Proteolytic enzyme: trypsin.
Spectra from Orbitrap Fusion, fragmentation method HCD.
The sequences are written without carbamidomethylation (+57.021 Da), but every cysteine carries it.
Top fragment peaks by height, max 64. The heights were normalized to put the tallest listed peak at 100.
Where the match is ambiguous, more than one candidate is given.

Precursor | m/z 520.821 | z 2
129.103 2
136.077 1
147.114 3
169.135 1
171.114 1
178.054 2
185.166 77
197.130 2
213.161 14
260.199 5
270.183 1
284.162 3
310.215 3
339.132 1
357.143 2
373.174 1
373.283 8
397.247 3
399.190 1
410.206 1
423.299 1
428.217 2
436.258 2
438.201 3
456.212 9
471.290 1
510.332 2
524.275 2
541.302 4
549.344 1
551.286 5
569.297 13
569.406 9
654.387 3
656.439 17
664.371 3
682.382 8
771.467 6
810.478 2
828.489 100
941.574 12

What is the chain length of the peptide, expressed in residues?
10 residues.

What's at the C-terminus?
The residue is lysine (K).

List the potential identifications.
1. VIGDSPVILK	firm, 99%

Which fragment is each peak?
147.114 y1, 260.199 y2, 373.283 y3, 569.406 y5, 656.439 y6, 771.467 y7, 828.489 y8, 941.574 y9, 471.290 y9(2+), 213.161 b2, 270.183 b3, 569.297 b6, 129.103 y1-18, 810.478 y8-18, 551.286 b6-18, 185.166 a2, 541.302 a6, 169.135 int(PV-28), 171.114 int(IG), 197.130 int(PV), 284.162 int(SPV), 310.215 int(PVI), 357.143 int(GDSP), 373.174 int(IGDS), 397.247 int(SPVI), 399.190 int(DSPV), 423.299 int(PVIL)

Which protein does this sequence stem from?
Cache domain-containing protein (kuste3052, Q1Q1D0, Kuenenia stuttgartiensis), residues 72 to 81 (other genes whose proteins hold it: 1).

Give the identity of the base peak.
mz=828.489; ion=y8; description=the last 8 residues (GDSPVILK), charge 1+

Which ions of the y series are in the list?
y1, y2, y3, y5, y6, y7, y8 and y9.